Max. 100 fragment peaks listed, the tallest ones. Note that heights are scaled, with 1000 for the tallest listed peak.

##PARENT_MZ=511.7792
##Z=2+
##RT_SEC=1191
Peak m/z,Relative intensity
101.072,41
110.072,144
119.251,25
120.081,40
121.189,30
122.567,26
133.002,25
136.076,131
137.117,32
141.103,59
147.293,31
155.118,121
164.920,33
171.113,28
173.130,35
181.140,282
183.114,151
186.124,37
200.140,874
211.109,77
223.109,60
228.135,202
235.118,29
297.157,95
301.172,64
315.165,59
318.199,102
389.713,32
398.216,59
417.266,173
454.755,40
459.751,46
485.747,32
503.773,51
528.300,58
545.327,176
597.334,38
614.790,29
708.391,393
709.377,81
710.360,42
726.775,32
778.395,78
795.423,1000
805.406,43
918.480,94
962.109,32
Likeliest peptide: NLSYQVHR(+6)
How sure: very strong
Other candidates: none
Formula: C38[13C]6H69N15O13
Calculated monoisotopic mass: 1021.5401 Da
Mass error: +3.7 ppm
Matched intensity: 75%
Source protein: Catenin delta-1 (CTNND1, O60716)
Residues: 585-592
Protein's organism: Homo sapiens
Ions assigned: 795.42 y6; 200.14 a2; 708.39 y5; 181.14 y1; 228.14 b2; 545.33 y4; 417.27 y3; 110.07 immonium H; 136.08 immonium Y; 318.20 y2; 297.16 b3-18; 778.40 y6-17; 211.11 b2-17; 301.17 y2-17; 398.22 y6^2+; 315.17 b3; 528.30 y4-17; 101.07 immonium Q; 454.76 y7^2+

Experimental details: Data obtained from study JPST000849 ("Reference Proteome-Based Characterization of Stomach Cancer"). The specimen is from Homo sapiens. Gastric cancer cell lysates mixed with a heavy SILAC-labelled reference proteome, digested, peptides fractionated, and fractions analysed by LC-MS/MS on a Q Exactive. Sample conditions: strain: SNU-16; material: cells; health: stomach cancer; fraction: fraction 6. Protease for the digest: trypsin. Instrument used: Q Exactive. Fragmentation used: HCD.